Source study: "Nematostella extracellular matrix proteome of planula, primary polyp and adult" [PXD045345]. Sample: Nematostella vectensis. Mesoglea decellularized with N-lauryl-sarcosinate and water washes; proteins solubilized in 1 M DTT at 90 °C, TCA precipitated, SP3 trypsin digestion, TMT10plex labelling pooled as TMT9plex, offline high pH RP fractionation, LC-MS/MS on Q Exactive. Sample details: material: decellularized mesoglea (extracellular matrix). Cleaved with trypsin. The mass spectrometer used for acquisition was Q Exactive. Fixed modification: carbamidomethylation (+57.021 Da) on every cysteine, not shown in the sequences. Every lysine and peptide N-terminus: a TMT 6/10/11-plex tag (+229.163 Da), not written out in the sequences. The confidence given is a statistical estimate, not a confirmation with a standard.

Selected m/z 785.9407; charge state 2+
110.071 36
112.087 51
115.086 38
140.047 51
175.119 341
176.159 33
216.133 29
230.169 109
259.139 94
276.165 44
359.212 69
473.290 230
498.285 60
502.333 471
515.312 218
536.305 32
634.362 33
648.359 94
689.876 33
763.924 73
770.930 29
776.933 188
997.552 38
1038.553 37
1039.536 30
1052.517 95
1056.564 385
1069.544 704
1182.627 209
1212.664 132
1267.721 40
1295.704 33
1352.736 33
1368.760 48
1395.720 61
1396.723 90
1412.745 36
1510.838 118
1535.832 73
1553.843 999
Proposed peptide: ERPPSASDLITR [0.99]
Mods: only the fixed ones | Chemical formula: C64[13C]4H116N19[15N]O22 | Calculated mass: 1569.8678 Da | Error: -0.6 ppm | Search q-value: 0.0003 | Neutral mass: 1569.867 Da | Order not shown by the fragments: P3-D8
Ion assignments: immonium R-NH3 at 112.087, y1 at 175.119, whole tag at 230.169, y2-NH3 at 259.139, y2 at 276.165, b1 at 359.212, b2-NH3 at 498.285, y4 at 502.333, b2 at 515.312, b10 2+ at 648.359, b11-H2O 2+ at 689.876, prec-H2O 2+ at 776.933, y10-H2O at 1038.553, y10-NH3 at 1039.536, b8-NH3 at 1052.517, y10 at 1056.564, b8 at 1069.544, b9 at 1182.627, y11 at 1212.664, a10 at 1267.721, b10 at 1295.704